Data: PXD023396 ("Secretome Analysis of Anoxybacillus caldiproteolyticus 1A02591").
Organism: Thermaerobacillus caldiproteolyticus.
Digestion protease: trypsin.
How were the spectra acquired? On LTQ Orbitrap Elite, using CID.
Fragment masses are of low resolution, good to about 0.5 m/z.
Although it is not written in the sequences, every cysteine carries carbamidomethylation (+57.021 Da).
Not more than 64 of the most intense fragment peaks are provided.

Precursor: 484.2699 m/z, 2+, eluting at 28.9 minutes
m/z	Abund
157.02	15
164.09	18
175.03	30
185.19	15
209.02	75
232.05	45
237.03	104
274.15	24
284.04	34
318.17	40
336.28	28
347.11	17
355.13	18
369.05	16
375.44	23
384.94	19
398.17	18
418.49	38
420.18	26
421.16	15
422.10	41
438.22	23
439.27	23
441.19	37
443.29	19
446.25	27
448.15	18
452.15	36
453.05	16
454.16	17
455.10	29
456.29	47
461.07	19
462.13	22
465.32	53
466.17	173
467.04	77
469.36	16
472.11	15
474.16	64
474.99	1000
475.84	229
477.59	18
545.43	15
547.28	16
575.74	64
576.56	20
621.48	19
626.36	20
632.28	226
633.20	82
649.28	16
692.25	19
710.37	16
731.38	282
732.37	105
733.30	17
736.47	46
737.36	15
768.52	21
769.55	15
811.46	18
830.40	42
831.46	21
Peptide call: HVVSVVN(deam)GR
ID confidence: 0.99
Chemical formula: C41H70N14O13; Monoisotopic mass: 966.5247 Da; Precursor error: +0.6 ppm; Bond coverage: 6 of 8; From protein: 4-hydroxy-tetrahydrodipicolinate synthase (dapA, A0A7W0BWW7); Protein positions: 64-72; Precursor neutral mass: 966.525 Da; Residues the ladder does not order: S4-V5, V6-N7
What each peak is: 175.03 [y1]; 232.05 [y2]; 446.25 [y4]; 632.28 [y6]; 731.38 [y7]; 830.40 [y8]; 237.03 [b2]; 336.28 [b3]; 736.47 [b7]; 318.17 [b3-18]; 209.02 [a2]; 474.99 [precursor-18^2+]; 633.20 [y6 iso1]; 732.37 [y7 iso1]; 737.36 [b7 iso1]; 831.46 [y8 iso1]